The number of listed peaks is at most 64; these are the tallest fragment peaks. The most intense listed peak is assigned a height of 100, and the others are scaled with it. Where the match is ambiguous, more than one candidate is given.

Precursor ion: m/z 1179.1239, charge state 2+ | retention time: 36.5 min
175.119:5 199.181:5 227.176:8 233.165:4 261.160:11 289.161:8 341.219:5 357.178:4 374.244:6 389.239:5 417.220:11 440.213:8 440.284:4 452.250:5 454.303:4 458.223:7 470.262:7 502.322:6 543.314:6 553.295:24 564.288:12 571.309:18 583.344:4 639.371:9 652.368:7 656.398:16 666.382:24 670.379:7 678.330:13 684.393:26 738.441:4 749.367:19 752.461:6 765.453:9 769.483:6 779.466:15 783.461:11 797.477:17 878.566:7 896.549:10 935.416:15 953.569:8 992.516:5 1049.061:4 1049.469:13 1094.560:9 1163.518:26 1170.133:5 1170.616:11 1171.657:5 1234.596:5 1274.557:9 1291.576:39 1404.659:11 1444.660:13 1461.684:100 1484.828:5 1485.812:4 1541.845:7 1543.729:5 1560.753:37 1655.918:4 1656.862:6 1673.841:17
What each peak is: 175.12 = y1 | 199.18 = a2 | 227.18 = b2 | 289.16 = y2 | 341.22 = int GGLL | 357.18 = int EGGL | 417.22 = y3 | 543.31 = a6 | 553.30 = b6-H2O | 564.29 = y4 | 571.31 = b6 | 656.40 = a7 | 666.38 = b7-H2O | 678.33 = y5 | 684.39 = b7 | 749.37 = y6 | 769.48 = a8 | 779.47 = b8-H2O | 797.48 = b8 | 896.55 = b9 | 953.57 = b10 | 1049.47 = y9 | 1163.52 = y10 | 1274.56 = y11-NH3 | 1291.58 = y11 | 1404.66 = y12 | 1444.66 = y13-NH3 | 1461.68 = y13 | 1543.73 = y14-NH3 | 1560.75 = y14 | 1673.84 = y15
Possible peptides:
- LLTEGGLLVGIQNNGEANFQNR (prob. 90%)
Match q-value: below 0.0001

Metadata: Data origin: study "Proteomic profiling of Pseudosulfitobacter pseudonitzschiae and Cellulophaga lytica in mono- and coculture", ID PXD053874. Species in the dataset: Cellulophaga lytica and Pseudosulfitobacter pseudonitzschiae. Recorded for this sample: material: cells from agar colonies; medium: RMAR agar (1.2% agar). The proteins underwent trypsin digestion. Data were collected with HCD fragmentation on Orbitrap Exploris 480.